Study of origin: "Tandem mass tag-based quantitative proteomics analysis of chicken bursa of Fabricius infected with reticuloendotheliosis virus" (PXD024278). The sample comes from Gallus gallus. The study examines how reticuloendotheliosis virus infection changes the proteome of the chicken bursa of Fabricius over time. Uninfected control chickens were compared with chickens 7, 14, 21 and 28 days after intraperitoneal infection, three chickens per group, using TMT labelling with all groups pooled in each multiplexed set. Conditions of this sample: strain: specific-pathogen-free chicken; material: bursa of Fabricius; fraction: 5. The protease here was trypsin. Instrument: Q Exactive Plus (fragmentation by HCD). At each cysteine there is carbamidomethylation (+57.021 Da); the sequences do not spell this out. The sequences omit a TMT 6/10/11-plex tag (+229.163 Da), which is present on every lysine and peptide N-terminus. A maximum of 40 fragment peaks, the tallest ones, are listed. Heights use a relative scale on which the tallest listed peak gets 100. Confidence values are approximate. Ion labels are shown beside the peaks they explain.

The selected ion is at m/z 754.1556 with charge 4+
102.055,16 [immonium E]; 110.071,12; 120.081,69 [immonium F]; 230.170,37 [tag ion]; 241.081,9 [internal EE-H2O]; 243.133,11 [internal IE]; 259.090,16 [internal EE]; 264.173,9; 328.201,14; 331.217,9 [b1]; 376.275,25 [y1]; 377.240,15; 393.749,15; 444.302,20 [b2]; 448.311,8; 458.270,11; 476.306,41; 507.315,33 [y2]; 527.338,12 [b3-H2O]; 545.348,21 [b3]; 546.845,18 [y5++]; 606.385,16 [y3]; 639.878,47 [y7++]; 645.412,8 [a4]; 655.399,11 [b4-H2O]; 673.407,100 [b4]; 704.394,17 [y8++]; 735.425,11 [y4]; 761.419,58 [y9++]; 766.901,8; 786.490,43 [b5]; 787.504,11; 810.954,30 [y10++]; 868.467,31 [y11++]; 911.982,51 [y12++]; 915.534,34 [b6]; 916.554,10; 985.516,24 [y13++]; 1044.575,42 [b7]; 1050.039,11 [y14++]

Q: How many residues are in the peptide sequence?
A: The peptide has 20 residues.

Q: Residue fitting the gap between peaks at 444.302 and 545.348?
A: Gap of 101.046 observed, consistent with residue mass 101.048 for threonine (T).

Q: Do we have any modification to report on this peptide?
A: None.

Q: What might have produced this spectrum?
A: TITQIEEFSDVNEGEKEVMK
Confidence in the match: high

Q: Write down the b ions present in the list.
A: b1, b2, b3, b4, b5, b6 and b7.

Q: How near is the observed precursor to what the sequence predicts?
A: Calculated m/z 754.1556 implies an error of 0.0 ppm.